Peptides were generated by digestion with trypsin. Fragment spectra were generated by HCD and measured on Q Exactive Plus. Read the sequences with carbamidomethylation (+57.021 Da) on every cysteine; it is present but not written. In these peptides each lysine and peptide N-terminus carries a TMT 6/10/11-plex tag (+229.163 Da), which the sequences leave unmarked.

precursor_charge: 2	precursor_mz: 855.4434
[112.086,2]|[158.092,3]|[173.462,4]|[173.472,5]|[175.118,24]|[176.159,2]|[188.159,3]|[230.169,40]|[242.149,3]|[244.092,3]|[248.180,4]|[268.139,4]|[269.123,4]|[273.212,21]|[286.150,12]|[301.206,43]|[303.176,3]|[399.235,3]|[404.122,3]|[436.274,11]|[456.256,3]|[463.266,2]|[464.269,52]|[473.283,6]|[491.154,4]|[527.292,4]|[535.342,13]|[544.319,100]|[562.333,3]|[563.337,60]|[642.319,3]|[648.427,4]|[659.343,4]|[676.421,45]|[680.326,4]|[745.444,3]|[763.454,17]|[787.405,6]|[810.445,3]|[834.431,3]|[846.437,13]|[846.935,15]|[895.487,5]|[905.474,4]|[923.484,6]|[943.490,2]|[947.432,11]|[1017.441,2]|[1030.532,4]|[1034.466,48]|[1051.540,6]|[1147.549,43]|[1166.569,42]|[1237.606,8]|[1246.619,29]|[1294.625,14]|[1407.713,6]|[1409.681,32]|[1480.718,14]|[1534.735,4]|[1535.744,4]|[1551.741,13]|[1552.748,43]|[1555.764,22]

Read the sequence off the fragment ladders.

Charge 2+ and m/z 855.4434 put the neutral mass of the precursor at 1708.872 Da.

y fragments, read from the C-terminus, starting with one water and one proton (19.018):
y1 175.118: +156.100 = R
y2 303.176: +128.058 = Q
y4 473.283: +170.107 = a gap consistent with A + V, or G + L/I
y5 544.319: +71.036 = A
y6 659.343: +115.024 = D
y7 787.405: +128.062 = Q
y8 947.432: +160.027 = C(+57.02)
y9 1034.466: +87.034 = S
y10 1147.549: +113.083 = L/I
y11 1246.619: +99.070 = V
y12 1409.681: +163.062 = Y
MH+ minus the last y ion: 300.20 = A with the terminal +229.16

b fragments, read from the N-terminus, starting with one proton (1.007):
b1 301.206: +300.199 = A with the terminal +229.16
b2 464.269: +163.063 = Y
b3 563.337: +99.068 = V
b4 676.421: +113.084 = L/I
b5 763.454: +87.033 = S
b6 923.484: +160.030 = C(+57.02)
b7 1051.540: +128.056 = Q
b8 1166.569: +115.029 = D
b9 1237.606: +71.037 = A
b10 1294.625: +57.019 = G
b11 1407.713: +113.088 = L/I
The whole peptide (MH+ - H2O) lies 284.16 above the last b ion, matching a gap consistent with Q + R

The peptide AYVISCQDAGLQR is the match, with a theoretical mass of 1708.877 Da. The ladders do not distinguish L from I.

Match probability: 0.99
Fragment ions: 544.319 y5; 563.337 b3; 464.269 b2; 1034.466 y9; 676.421 b4; 301.206 b1; 1147.549 y10; 1166.569 b8; 230.169 tag ion; 1409.681 y12; 1246.619 y11; 175.118 y1; 273.212 a1; 763.454 b5; 846.935 prec-NH3(2+); 1294.625 b10; 535.342 a3; 846.437 prec-H2O(2+); 286.150 y2-NH3; 436.274 a2; 947.432 y8; 1237.606 b9; 1051.540 b7; 923.484 b6; 473.283 y4; 787.405 y7; 1407.713 b11; 895.487 a6; 659.343 y6; 648.427 a4; 491.154 SCQD internal; 527.292 y5-NH3; 905.474 b6-H2O; 404.122 CQD internal; 303.176 y2; 456.256 y4-NH3; 242.149 LQ internal; 399.235 y3-NH3; 642.319 y6-NH3; 745.444 b5-H2O; 158.092 y1-NH3; 244.092 QD internal; 112.086 immonium R-NH3; 1017.441 y9-NH3